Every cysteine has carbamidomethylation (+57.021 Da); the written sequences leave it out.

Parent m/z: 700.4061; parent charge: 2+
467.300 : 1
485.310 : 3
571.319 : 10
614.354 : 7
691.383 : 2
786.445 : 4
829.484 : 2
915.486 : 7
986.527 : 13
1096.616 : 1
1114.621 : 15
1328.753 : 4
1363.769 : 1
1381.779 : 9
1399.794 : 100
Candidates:
1. ATIKAESKPALDR, secure, 99%
Modifications: none
Chemical formula: C60H106N18O20
Theoretical neutral mass: 1398.7831 Da
Share of listed intensity explained: 93%
Bonds covered: 6 of 12
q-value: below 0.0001
Measured neutral mass: 1398.798 Da
Order not shown by the fragments: T2-I3, S7-K8, P9-R13
Marked peaks: [(571.319, "y5"), (786.445, "y7"), (915.486, "y8"), (986.527, "y9"), (1114.621, "y10"), (1328.753, "y12"), (485.310, "b5"), (614.354, "b6"), (829.484, "b8"), (1096.616, "y10-H2O"), (467.300, "b5-H2O"), (1399.794, "precursor")]

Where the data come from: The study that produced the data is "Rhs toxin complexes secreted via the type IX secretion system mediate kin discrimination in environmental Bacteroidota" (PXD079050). The specimen is from Chryseobacterium nematophagum. Sample conditions: material: culture supernatant (secreted proteins); genotype: wild type; time: overnight culture; extract: TCA precipitation. Proteolysis: trypsin. MS instrument: timsTOF HT.